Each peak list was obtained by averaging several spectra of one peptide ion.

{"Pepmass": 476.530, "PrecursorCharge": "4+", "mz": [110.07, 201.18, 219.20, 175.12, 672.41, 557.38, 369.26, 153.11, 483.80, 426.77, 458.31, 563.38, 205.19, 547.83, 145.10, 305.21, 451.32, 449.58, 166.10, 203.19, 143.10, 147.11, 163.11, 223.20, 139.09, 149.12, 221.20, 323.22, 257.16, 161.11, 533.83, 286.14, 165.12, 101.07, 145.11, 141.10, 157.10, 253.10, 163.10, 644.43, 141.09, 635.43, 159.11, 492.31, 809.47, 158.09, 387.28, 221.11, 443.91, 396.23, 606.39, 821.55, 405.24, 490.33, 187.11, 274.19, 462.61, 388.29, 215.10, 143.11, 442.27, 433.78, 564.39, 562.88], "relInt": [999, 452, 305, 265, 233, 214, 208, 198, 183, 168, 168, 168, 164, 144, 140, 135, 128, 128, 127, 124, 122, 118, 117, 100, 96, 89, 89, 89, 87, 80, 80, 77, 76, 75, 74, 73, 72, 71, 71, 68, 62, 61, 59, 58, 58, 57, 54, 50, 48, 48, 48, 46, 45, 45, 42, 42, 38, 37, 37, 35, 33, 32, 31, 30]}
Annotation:
* 101.07 = imm Q
* 110.07 = imm H
* 158.09 = y1-NH3
* 175.12 = y1
* 187.11 = internal DV-CO
* 215.10 = internal DV
* 253.10 = internal HD
* 257.16 = y2-NH3
* 274.19 = y2
* 286.14 = internal DVA
* 305.21 = whole tag
* 369.26 = b1++
* 387.28 = y3
* 396.23 = y7-H2O++
* 405.24 = y7++
* 426.77 = b2++
* 449.58 = b6+++
* 458.31 = y4
* 483.80 = b3++
* 547.83 = b4++
* 557.38 = y5
* 672.41 = y6
* 809.47 = y7
Candidates:
  (+304.21)-K(+304.21)N(+0.98)NQHDVAIVR (fair)
  (+304.21)-K(+304.21)NN(+0.98)QHDVAIVR (speculative)
Positional isomers that this scan does not fully resolve.
Species: Escherichia coli

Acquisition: The sample under study is from Escherichia coli. Fragmentation technique: HCD.